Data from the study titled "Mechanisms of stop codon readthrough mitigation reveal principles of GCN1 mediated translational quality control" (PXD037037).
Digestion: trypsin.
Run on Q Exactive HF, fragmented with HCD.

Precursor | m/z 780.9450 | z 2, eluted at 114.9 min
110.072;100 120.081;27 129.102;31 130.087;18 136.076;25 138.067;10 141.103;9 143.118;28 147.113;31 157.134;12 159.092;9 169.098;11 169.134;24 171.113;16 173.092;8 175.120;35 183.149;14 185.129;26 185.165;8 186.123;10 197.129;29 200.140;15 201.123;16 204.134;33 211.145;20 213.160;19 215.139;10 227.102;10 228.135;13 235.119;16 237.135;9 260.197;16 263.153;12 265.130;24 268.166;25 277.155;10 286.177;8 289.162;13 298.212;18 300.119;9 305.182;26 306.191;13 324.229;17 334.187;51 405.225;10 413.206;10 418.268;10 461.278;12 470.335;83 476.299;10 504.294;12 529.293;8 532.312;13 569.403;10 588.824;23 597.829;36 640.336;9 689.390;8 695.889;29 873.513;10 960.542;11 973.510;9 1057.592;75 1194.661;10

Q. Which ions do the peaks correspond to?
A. 110.072 = imm(H), 1057.592 = y10, 334.187 = int(PVH), 597.829 = y11^2+, 204.134 = y2, 147.113 = y1, 129.102 = y1-H2O, 695.889 = y13^2+, 197.129 = int(VP), 143.118 = a2, 305.182 = y3, 268.166 = b3, 169.134 = int(VP-CO), 588.824 = y11-H2O^2+, 130.087 = y1-NH3, 171.113 = b2, 235.119 = int(HP), 200.140 = int(LN-CO), 532.312 = y5, 228.135 = int(LN), 504.294 = b5, 960.542 = y9, 873.513 = y8, 418.268 = y4, 476.299 = a5, 413.206 = int(PSDI), 1194.661 = y11, 215.139 = int(LT), 186.123 = y2-H2O, 237.135 = int(VH), 640.336 = int(PSDILN), 300.119 = int(PSD), 529.293 = y10^2+

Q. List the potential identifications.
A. AVPVHPSDILNLTGK [99%]

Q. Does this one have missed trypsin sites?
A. None present.

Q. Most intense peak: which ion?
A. m/z 110.072 = imm(H); the immonium ion of histidine.

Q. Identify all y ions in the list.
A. y1, y2, y3, y4, y5, y8, y9, y10, y11 and y13.